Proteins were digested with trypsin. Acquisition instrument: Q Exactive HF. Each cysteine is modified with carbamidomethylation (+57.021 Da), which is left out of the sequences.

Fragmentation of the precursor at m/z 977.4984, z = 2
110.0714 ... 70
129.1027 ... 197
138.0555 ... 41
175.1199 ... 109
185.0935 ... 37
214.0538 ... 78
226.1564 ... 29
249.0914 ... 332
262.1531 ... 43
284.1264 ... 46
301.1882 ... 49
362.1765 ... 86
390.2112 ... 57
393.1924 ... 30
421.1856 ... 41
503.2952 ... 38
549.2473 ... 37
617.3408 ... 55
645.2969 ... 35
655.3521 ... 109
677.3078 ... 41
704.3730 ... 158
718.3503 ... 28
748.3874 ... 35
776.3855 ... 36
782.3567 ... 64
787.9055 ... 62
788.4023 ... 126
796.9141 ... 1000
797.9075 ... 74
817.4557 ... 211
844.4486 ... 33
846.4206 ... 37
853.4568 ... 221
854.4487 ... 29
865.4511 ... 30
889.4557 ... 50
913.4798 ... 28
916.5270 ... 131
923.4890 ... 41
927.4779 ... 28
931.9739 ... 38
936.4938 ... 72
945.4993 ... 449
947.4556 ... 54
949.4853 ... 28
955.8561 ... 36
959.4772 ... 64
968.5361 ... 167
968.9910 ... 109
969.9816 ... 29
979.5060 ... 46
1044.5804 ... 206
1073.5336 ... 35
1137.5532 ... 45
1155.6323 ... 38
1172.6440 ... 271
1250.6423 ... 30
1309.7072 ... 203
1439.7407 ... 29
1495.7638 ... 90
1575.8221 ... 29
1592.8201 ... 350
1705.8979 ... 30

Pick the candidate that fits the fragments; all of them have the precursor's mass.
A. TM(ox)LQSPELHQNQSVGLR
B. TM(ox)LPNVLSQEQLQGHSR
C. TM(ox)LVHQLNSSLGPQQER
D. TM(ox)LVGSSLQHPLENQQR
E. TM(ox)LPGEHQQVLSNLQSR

Choose E, TM(ox)LPGEHQQVLSNLQSR. How many b and y ions match? 7 for A, 10 for B, 7 for C, 7 for D and 23 for E.

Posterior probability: 0.99
Matched peaks:
110.0714	immonium H
175.1199	y1
185.0935	b2-CH4SO
249.0914	b2
262.1531	y2
284.1264	internal PGE
362.1765	b3
390.2112	y3
421.1856	internal PGEH
503.2952	y4
549.2473	internal PGEHQ
617.3408	y5
645.2969	b6
655.3521	y11++
677.3078	internal PGEHQQ
704.3730	y6
718.3503	b7-CH4SO
748.3874	y13++
782.3567	b7
787.9055	y14-H2O++
788.4023	y14-NH3++
796.9141	y14++
817.4557	y7
844.4486	y15-H2O++
846.4206	b8-CH4SO
853.4568	y15++
916.5270	y8
945.4993	prec-CH4SO++
968.9910	prec-NH3++
1044.5804	y9
1137.5532	b10
1172.6440	y10
1309.7072	y11
1495.7638	y13
1592.8201	y14
1705.8979	y15